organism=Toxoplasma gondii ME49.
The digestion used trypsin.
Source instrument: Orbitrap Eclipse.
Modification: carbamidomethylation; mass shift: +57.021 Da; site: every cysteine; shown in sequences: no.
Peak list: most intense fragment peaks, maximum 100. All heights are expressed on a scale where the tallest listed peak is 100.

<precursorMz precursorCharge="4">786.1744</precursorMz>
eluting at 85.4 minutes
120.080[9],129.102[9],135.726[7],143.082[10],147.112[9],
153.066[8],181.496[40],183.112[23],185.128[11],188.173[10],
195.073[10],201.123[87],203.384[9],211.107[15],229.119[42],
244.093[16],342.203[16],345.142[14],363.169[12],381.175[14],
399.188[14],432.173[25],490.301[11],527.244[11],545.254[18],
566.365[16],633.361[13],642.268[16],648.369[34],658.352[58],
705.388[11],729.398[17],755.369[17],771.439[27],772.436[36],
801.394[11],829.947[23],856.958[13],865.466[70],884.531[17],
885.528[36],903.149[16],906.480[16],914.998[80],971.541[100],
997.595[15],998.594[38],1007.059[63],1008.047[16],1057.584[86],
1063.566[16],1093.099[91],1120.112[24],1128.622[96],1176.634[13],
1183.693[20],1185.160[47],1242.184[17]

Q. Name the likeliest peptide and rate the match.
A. EVSTQDLLAATALVARPQVDTSNLSASQKK
Assignment confidence: high, 99%
Alternative assignments: none in contention

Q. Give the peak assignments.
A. 147.112 y1 +K; 490.301 y4 +SQK; 648.369 y6 +SA; 1063.566 y10; 829.947 y15++; 865.466 y16++ +A; 914.998 y17++ +V; 971.541 y18++ +L; 1007.059 y19++ +A; 1057.584 y20++ +T; 705.388 y20+++; 1093.099 y21++ +A; 1128.622 y22++ +A; 1185.160 y23++ +L; 229.119 b2 +EV; 545.254 b5 +STQ; 129.102 y1-H2O; 856.958 y16-NH3++; 906.480 y17-NH3++; 1120.112 y22-NH3++; 211.107 b2-H2O; 399.188 b4-H2O; 527.244 b5-H2O; 642.268 b6-H2O; 201.123 a2; 143.082 internal AA; 185.128 internal LA; 244.093 internal QD; 342.203 internal DLL; 345.142 internal TQD; 432.173 internal STQD

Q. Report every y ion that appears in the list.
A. y1, y4, y6, y10, y15, y16, y17, y18, y19, y20, y21, y22 and y23.

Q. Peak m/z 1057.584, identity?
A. m/z 1057.584 = y20++; the last 20 residues (TALVARPQVDTSNLSASQKK), charge 2+.

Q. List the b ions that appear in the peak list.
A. b2 and b5.